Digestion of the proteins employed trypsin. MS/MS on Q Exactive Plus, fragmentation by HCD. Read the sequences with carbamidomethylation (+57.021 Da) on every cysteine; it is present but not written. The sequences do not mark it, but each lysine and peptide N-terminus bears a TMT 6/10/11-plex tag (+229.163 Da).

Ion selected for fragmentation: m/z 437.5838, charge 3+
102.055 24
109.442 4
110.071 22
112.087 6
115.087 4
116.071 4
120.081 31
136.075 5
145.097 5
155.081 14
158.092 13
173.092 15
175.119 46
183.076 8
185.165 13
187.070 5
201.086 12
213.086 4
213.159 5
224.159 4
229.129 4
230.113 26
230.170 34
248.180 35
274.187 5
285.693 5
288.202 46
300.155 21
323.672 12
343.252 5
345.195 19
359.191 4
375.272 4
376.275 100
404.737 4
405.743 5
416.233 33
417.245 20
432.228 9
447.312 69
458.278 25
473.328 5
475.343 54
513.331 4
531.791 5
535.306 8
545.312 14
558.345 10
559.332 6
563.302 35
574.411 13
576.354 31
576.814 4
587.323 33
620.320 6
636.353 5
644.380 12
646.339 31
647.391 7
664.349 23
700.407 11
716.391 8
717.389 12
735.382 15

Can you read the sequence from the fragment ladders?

The uncharged mass of the precursor at m/z 437.5838 (3+) is 1309.730 Da.

The y ions, taken from the C-terminus, build up from water plus a proton (19.018):
y1 376.275: +357.257 = K(+229.16)
y2 447.312: +71.037 = A
y3 576.354: +129.042 = E
y4 647.391: +71.037 = A
What is left from the last y ion to MH+: 663.35 = a gap of unknown composition

b ions, from the N-terminus, starting at a proton (1.007):
b1 345.195: +344.188 = D with the terminal +229.16
b2 416.233: +71.038 = A
b3 563.302: +147.069 = F
b4 664.349: +101.047 = T
b5 735.382: +71.033 = A
From the end of the b ladder to the whole peptide (MH+, less water): 557.34 = a gap of unknown composition

Result: DAFTAEAK, 1309.728 Da (calculated).

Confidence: near certain, 99%
Explained peaks: 376.275 [y1], 447.312 [y2], 563.302 [b3], 230.170 [whole tag], 416.233 [b2], 120.081 [immonium F], 646.339 [b4-H2O], 576.354 [y3], 102.055 [immonium E], 664.349 [b4], 345.195 [b1], 735.382 [b5], 173.092 [internal TA], 155.081 [internal TA-H2O], 201.086 [internal AE], 558.345 [y3-H2O], 183.076 [internal AE-H2O], 535.306 [a3], 647.391 [y4], 559.332 [y3-NH3], 636.353 [a4], 145.097 [internal TA-CO], 224.159 [y2^2+]